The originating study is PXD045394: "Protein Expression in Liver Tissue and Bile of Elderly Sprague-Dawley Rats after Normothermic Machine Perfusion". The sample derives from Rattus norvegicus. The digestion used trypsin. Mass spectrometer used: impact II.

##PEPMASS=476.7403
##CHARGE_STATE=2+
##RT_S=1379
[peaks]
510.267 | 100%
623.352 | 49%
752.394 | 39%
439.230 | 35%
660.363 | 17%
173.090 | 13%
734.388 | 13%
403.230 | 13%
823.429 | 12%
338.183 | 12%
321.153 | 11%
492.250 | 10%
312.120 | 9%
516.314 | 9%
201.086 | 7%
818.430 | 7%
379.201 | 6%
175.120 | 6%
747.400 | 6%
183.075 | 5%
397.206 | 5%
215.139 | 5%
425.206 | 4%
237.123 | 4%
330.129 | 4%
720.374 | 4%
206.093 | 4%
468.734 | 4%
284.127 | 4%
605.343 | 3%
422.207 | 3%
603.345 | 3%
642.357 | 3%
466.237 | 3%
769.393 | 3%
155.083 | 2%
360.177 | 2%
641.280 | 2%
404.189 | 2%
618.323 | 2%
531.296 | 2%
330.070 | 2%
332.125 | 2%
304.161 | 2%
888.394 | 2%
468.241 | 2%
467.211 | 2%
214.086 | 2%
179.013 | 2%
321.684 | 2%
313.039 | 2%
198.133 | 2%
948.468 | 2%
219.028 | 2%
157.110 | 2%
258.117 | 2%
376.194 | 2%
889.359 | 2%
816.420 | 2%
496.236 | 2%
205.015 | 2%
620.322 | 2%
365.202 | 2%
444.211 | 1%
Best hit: EAEIATYR
Est. probability: 99%
Elemental formula: C41H65N11O15
Mass error: -0.1 ppm
Explained intensity: 70%
Backbone bonds with an ion: 7 of 7
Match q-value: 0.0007
Organism: Rattus norvegicus
Neutral mass: 951.466 Da
Termini: one end was not made by the enzyme
Fragment annotation: 157.110: y1-18, 173.090: a2, 175.120: y1, 183.075: b2-18, 201.086: b2, 312.120: b3-18, 321.153: y2-17, 330.129: b3, 338.183: y2, 422.207: y3-17, 425.206: b4-18, 439.230: y3, 492.250: y4-18, 496.236: b5-18, 510.267: y4, 605.343: y5-18, 623.352: y5, 734.388: y6-18, 752.394: y6, 823.429: y7